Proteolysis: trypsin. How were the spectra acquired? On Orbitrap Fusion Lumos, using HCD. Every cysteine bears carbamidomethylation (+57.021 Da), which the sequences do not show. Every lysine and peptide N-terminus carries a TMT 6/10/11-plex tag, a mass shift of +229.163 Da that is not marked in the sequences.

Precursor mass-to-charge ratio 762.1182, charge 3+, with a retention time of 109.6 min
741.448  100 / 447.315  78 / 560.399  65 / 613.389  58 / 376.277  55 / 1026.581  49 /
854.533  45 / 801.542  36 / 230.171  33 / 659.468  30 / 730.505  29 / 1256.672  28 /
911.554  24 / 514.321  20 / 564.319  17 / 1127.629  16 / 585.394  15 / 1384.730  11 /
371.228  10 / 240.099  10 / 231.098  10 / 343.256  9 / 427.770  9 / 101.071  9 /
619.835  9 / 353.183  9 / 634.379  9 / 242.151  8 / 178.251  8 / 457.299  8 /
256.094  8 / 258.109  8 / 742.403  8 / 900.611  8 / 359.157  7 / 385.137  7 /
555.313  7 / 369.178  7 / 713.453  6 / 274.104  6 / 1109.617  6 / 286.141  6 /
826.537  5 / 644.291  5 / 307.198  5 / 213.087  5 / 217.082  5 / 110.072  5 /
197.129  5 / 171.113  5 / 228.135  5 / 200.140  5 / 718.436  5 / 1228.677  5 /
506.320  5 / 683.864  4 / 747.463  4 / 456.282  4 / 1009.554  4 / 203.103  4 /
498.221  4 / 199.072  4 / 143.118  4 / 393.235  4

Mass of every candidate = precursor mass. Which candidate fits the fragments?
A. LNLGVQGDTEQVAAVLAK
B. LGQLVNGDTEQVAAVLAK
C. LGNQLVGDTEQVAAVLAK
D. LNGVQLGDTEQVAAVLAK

Answer: D

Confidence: 99%
Fragment matches: Q immonium 101.071; internal LG-CO 143.118; internal LG 171.113; internal DT-H2O 199.072; internal VQ-CO 200.140; internal TE-CO 203.103; internal TE-H2O 213.087; internal DT 217.082; internal VQ 228.135; tag ion 230.171; internal TE 231.098; internal EQ-H2O 240.099; internal QL 242.151; internal GDT-H2O 256.094; internal EQ 258.109; internal GDT 274.104; internal LGD 286.141; b1+ 343.256; internal TEQ 359.157; y1+ 376.277; y2+ 447.315; b2+ 457.299; b3+ 514.321; y3+ 560.399; a4+ 585.394; b4+ 613.389; y4+ 659.468; a5+ 713.453; y5+ 730.505; b5+ 741.448; y6+ 801.542; a6+ 826.537; b6+ 854.533; y7+ 900.611; b7+ 911.554; b8-NH3+ 1009.554; b8+ 1026.581; b9-H2O+ 1109.617; b9+ 1127.629; a10+ 1228.677; b10+ 1256.672; b11+ 1384.730